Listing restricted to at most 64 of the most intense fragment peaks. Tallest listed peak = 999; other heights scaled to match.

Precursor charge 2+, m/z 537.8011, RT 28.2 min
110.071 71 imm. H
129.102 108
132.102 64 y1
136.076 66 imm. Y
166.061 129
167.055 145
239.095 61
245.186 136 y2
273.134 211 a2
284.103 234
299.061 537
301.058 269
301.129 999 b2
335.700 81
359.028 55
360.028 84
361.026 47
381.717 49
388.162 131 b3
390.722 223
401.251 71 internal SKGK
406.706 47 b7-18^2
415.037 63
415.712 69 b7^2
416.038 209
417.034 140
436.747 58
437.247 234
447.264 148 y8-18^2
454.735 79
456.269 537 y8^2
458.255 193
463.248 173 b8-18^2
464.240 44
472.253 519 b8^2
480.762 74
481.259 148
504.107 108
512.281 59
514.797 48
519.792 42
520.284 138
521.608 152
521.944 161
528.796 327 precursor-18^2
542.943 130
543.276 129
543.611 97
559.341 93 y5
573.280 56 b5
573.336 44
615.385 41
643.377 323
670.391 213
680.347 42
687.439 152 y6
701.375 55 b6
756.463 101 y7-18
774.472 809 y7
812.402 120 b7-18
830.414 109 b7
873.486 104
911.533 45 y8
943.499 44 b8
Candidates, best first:
#1 YHSKGKELL: almost certain
Modified residues: none | Molecular formula: C49H79N13O14 | Error: +0.7 ppm | Intensity explained: 50% | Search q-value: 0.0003 | Organism: Homo sapiens | Order not fixed by the main ion series: none

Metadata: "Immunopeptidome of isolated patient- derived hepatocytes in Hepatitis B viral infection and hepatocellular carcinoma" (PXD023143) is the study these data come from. Origin (species): Homo sapiens. HLA-I immunoprecipitation from isolated hepatocytes; peptides eluted with 0.15% TFA, 10 kDa filtered, C18/HLB desalted; nanoLC (50 cm C18, 2 h gradient) on Orbitrap Fusion Lumos, positive mode, DDA with HCD fragmentation. The samples were not digested with a protease. Data were collected with HCD fragmentation on Orbitrap Fusion Lumos.